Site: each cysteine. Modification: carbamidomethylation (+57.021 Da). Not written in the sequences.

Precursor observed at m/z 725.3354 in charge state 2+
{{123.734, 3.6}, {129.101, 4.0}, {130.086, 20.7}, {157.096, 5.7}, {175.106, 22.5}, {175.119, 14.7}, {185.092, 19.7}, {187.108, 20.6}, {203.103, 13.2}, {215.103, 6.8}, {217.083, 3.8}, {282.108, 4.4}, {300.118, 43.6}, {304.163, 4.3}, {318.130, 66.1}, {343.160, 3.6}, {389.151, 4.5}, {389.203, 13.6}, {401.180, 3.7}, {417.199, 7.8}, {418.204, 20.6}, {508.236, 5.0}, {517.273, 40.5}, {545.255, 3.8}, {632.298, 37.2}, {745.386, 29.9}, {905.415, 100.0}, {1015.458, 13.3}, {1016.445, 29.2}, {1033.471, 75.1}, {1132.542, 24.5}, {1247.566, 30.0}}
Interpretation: TTDVQCIDVNER
Certainty: very high
Mods: only the fixed ones; Elemental formula: C57H96N18O24S; Precursor mass error: -0.2 ppm; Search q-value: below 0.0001; Source protein: Plastid lipid-associated protein/fibrillin conserved domain-containing protein (LOC101263678, A0A3Q7FKZ2); Protein's organism: Solanum lycopersicum; Precursor neutral mass: 1448.656 Da
Interpreted peaks:
{{123.734, 3.6} [unassigned], {129.101, 4.0} [unassigned], {130.086, 20.7} [unassigned], {157.096, 5.7} [unassigned], {175.106, 22.5} [a2], {175.119, 14.7} [y1], {185.092, 19.7} [b2-H2O], {187.108, 20.6} [DV-CO internal], {203.103, 13.2} [b2], {215.103, 6.8} [DV internal], {217.083, 3.8} [TD internal], {282.108, 4.4} [unassigned], {300.118, 43.6} [b3-H2O], {304.163, 4.3} [y2], {318.130, 66.1} [b3], {343.160, 3.6} [DVQ internal], {389.151, 4.5} [CID internal], {389.203, 13.6} [a4], {401.180, 3.7} [y3-NH3], {417.199, 7.8} [b4], {418.204, 20.6} [y3], {508.236, 5.0} [y8-H2O++], {517.273, 40.5} [y4], {545.255, 3.8} [b5], {632.298, 37.2} [y5], {745.386, 29.9} [y6], {905.415, 100.0} [y7], {1015.458, 13.3} [unassigned], {1016.445, 29.2} [y8-NH3], {1033.471, 75.1} [y8], {1132.542, 24.5} [y9], {1247.566, 30.0} [y10]}

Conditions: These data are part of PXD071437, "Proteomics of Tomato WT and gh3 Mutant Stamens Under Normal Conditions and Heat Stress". Sample organism: Solanum lycopersicum. Stamens ground, lysed in SDT buffer, FASP tryptic digestion, nano-UPLC coupled to Q Exactive Plus orbitrap mass spectrometer. Experimental condition: strain: Micro-Tom; material: stamens from 10 mm floral buds. Digestion: trypsin.